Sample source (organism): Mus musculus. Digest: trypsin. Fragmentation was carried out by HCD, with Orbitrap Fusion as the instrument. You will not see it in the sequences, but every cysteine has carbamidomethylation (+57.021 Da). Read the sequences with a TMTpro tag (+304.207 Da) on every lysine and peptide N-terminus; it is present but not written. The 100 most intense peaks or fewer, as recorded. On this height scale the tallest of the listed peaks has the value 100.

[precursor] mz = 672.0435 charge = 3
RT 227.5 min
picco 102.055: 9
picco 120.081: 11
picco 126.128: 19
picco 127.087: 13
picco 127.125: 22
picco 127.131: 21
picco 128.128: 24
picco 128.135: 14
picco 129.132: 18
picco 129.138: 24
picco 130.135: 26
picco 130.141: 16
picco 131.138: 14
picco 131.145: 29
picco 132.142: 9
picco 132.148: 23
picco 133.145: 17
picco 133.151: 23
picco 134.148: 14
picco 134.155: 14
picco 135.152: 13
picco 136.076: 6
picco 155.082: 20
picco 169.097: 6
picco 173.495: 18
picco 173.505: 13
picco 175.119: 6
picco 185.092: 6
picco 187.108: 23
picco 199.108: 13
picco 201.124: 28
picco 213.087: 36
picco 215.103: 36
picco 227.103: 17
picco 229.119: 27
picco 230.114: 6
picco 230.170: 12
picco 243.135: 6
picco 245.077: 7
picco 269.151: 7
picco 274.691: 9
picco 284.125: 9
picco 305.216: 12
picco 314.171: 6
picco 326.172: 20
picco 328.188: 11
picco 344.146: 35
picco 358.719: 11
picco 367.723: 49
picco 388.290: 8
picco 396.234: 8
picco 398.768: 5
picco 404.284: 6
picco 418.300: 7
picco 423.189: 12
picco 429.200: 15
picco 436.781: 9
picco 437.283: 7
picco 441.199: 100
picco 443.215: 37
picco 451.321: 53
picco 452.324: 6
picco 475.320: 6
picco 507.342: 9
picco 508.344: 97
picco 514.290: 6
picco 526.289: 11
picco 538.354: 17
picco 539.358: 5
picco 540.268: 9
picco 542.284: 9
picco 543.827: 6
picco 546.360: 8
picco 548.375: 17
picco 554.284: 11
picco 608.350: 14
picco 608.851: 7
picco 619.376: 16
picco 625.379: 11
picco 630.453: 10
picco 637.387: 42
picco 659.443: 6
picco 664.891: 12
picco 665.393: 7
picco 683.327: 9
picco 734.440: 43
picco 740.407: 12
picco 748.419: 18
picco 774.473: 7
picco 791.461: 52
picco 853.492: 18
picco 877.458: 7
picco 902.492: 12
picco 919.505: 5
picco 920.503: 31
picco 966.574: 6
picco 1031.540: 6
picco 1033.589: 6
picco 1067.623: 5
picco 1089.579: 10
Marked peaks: 451.321 [y1], 548.375 [y2], 274.691 [y2^2], 418.300 [b1], 546.360 [b2], 659.443 [b3], 774.473 [b4], 1089.579 [b7], 102.055 [imm(E)], 120.081 [imm(F)], 305.216 [intact tag], 126.128 [reporter ion], 127.125 [reporter ion], 127.131 [reporter ion], 128.128 [reporter ion], 128.135 [reporter ion], 129.132 [reporter ion], 129.138 [reporter ion], 130.135 [reporter ion], 130.141 [reporter ion], 131.138 [reporter ion], 131.145 [reporter ion], 132.142 [reporter ion], 132.148 [reporter ion], 133.145 [reporter ion], 133.151 [reporter ion], 134.148 [reporter ion], 134.155 [reporter ion], 135.152 [reporter ion], 452.324 [y1+i]
Ranked matches:
1. IQIDEEGMVFPK | probable, 90%
Chemical formula: C79[13C]14H150N16[15N]4O26S
Precursor mass error: -0.8 ppm
Intensity explained: 29%
Bond coverage: 7 of 11
Protein's organism: Mus musculus
Measured neutral mass: 2013.109 Da